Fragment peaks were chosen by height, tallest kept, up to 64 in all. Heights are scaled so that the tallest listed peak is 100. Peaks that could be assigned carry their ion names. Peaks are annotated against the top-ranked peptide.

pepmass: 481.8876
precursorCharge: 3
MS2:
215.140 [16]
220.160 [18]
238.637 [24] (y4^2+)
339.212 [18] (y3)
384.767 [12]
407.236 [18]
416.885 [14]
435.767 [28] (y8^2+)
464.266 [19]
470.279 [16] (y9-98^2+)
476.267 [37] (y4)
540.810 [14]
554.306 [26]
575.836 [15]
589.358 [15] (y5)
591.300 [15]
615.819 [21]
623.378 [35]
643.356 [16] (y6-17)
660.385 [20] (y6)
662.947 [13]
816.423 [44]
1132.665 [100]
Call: APS[Phospho]AS[Phospho]PLALHASR[Label:13C(6)], 0.99
Modified residues: phosphorylation on S3, phosphorylation on S5 and a heavy SILAC label on R13
Molecular formula: C49[13C]6H94N18O23P2
Calculated mass: 1442.6416 Da
Mass error: -0.4 ppm
Matched intensity: 31%
Precursor neutral mass: 1442.641 Da
Order not fixed by the main ion series: A1-S5, P6-L7, A11-R13

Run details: The biological source of the sample is Homo sapiens. Enzyme: trypsin. Data were collected on Q Exactive HF-X. Multiply charged fragments may be listed at their singly charged m/z, since the data were charge-deconvoluted.